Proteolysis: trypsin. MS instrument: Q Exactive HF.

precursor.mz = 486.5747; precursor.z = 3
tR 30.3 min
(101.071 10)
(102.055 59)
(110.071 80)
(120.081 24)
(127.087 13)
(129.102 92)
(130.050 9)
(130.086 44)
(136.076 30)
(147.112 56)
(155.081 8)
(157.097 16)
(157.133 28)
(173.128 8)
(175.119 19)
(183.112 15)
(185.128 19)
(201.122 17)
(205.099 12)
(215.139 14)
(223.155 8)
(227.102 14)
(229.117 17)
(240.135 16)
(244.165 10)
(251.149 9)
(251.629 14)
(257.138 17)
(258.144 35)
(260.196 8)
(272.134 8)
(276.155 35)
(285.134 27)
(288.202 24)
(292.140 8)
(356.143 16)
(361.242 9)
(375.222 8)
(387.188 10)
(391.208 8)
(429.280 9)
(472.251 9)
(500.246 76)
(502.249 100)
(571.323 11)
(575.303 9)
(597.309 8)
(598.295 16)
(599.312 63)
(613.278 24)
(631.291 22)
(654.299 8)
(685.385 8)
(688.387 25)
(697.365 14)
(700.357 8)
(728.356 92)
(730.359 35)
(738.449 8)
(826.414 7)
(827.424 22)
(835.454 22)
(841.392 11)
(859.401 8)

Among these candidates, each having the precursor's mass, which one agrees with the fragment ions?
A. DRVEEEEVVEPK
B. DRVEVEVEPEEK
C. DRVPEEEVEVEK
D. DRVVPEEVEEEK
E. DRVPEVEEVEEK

B, DRVEVEVEPEEK. b and y ions that find a matching peak: 4 for A, 12 for B, 5 for C, 3 for D and 4 for E.

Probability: 0.99
Peak identities:
| m/z | ion |
|---|---|
| 502.249 | y4 |
| 728.356 | b6 |
| 129.102 | y1-H2O |
| 500.246 | b4 |
| 599.312 | b5 |
| 102.055 | immonium E |
| 147.112 | y1 |
| 130.086 | y1-NH3 |
| 276.155 | y2 |
| 730.359 | y6 |
| 258.144 | y2-H2O |
| 613.278 | y5-H2O |
| 827.424 | b7 |
| 631.291 | y5 |
| 201.122 | int VE-CO |
| 229.117 | int VE |
| 356.143 | int EPE |
| 251.629 | y4++ |
| 227.102 | int EP |
| 841.392 | y7-H2O |
| 571.323 | a5 |
| 387.188 | y3-H2O |
| 472.251 | a4 |
| 272.134 | b2 |
| 700.357 | a6 |
| 859.401 | y7 |